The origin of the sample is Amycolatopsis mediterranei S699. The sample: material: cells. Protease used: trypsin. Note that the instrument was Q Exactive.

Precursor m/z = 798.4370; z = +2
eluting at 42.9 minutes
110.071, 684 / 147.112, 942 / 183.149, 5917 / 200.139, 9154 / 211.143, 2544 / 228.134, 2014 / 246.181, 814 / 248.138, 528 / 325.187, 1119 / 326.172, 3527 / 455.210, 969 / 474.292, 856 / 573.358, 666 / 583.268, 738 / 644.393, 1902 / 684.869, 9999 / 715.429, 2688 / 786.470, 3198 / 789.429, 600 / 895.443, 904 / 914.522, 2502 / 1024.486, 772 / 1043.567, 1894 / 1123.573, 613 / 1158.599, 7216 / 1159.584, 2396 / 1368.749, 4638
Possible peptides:
1. NLPIDEQAAAVEVVK [99%]
Modifications: none | Theoretical neutral mass: 1594.8566 Da | Error: +1.8 ppm | Matched intensity: 92% | Backbone bonds with an ion: 12 of 14 | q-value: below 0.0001 | Source protein: Inosine-5'-monophosphate dehydrogenase (guaB, A0A9R0NRH9) | Protein positions: 83-97 | Protein's organism: Amycolatopsis mediterranei | Neutral mass: 1594.859 Da
Matched peaks:
147.112	y1
246.181	y2
474.292	y4
573.358	y5
644.393	y6
715.429	y7
786.470	y8
914.522	y9
1043.567	y10
1158.599	y11
1368.749	y13
684.869	y13²⁺
228.134	b2
325.187	b3
200.139	a2
789.429	p-H2O²⁺
183.149	LP-CO internal
211.143	LP internal
326.172	PID internal
455.210	PIDE internal
583.268	PIDEQ internal